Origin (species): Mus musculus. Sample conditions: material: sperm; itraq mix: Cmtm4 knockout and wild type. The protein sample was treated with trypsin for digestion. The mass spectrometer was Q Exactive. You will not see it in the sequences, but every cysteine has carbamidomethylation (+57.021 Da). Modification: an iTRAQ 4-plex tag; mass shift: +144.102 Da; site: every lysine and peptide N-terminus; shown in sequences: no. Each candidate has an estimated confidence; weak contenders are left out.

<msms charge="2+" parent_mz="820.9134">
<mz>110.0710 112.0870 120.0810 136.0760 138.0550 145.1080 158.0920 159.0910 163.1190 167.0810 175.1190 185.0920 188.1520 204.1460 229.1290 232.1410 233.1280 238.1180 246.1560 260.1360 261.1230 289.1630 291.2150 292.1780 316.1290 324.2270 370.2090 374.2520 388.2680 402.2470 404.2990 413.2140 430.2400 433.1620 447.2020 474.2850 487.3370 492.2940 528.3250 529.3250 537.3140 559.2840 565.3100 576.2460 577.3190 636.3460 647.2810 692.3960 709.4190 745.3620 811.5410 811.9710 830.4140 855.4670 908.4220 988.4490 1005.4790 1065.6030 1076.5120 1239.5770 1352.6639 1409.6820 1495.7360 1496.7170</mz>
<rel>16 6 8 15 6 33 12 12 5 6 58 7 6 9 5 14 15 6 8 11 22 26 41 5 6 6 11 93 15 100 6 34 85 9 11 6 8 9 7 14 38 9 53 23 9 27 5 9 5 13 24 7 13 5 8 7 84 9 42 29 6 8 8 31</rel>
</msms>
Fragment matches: y1 175.12 | y2 246.16 | y4 430.24 | y5 559.28 | y6 745.36 | y7 908.42 | y8 1005.48 | y9 1076.51 | y10 1239.58 | y11 1352.66 | y12 1409.68 | b1 232.14 | b2 289.16 | b3 402.25 | b4 565.31 | b5 636.35 | y1-NH3 158.09 | y2-NH3 229.13 | y4-NH3 413.21 | y8-NH3 988.45 | a1 204.15 | a3 374.25 | a4 537.31 | int PS-H2O 167.08 | int PS 185.09 | int PY-CO 233.13 | int PY 261.12 | int WE 316.13 | int PYW 447.20 | int PYWE 576.25 | immonium R-NH3 112.09 | immonium Y 136.08 | immonium W 159.09 | cleaved tag 145.11
Peptide call: SGLYAPYWEPSAR - 0.99
Calculated mass: 1639.8116 Da
Precursor error: +0.4 ppm
Share of listed intensity explained: 74%
Bond coverage: 11 of 12
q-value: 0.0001
Observed mass: 1639.812 Da
Cleavage: one end was not made by the enzyme
Order not shown by the fragments: P10-S11